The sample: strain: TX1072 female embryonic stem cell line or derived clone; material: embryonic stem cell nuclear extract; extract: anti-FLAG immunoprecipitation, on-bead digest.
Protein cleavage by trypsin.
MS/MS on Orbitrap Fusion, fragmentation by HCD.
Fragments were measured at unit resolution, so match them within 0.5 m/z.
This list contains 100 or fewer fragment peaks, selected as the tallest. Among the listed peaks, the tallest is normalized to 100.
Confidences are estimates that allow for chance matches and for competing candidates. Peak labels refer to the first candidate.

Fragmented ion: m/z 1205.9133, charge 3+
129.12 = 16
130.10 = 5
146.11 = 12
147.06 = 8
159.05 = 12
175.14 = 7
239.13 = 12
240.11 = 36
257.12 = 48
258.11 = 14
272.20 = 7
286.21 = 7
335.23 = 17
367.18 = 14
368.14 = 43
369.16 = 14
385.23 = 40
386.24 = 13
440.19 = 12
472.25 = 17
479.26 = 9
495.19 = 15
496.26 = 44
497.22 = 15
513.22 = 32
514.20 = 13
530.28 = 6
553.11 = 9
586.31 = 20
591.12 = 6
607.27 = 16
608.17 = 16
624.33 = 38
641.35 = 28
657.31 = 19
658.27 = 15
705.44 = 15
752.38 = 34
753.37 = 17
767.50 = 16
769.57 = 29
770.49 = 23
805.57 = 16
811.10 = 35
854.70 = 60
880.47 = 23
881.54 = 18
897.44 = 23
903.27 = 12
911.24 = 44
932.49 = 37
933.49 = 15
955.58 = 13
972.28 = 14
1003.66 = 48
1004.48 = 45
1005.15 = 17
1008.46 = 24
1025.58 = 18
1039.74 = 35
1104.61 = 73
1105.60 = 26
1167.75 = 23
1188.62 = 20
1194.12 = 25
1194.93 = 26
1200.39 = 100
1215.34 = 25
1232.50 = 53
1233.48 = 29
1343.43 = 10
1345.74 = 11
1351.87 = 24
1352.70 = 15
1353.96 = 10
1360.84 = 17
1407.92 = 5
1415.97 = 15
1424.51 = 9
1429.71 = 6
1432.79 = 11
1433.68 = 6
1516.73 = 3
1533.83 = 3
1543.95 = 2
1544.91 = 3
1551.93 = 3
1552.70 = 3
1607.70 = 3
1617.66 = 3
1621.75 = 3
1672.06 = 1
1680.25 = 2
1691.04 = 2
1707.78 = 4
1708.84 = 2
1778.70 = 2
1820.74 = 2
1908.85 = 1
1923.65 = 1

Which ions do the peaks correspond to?
335.23  y3
472.25  y4
586.31  y5
657.31  y6
932.49  y8
1003.66  y9
1104.61  y10
553.11  y10++
1345.74  y12
1432.79  y13
1533.83  y14
811.10  y15++
1707.78  y16
854.70  y16++
911.24  y17++
1039.74  y19++
1424.51  y25++
1552.70  y27++
257.12  b2
385.23  b3
513.22  b4
641.35  b5
897.44  b7
1025.58  b8
705.44  b11++
805.57  b13++
1908.85  b15
1516.73  y14-NH3
239.13  b2-H2O
240.11  b2-NH3
367.18  b3-H2O
368.14  b3-NH3
495.19  b4-H2O
496.26  b4-NH3
624.33  b5-NH3
752.38  b6-NH3
880.47  b7-NH3
1008.46  b8-NH3
129.12  y1-H2O or b2++
767.50  y14++ or y7-H2O
1232.50  y11 or y22++
159.05  immonium W
369.16  b3-NH3 M+1
386.24  b3 M+1
497.22  b4-NH3 M+1
514.20  b4 M+1
753.37  b6-NH3 M+1
933.49  y8 M+1
1105.60  y10 M+1
1433.68  y13 M+1
1708.84  y16 M+1

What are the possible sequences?
- QQQQQQQQQQQEAWLSSTSLQTAFQANHSTK (prob. 99%)

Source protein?
GRB10-interacting GYF protein 1 (Gigyf1, Q99MR1), residues 974 to 1004.

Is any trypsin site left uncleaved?
Zero missed sites.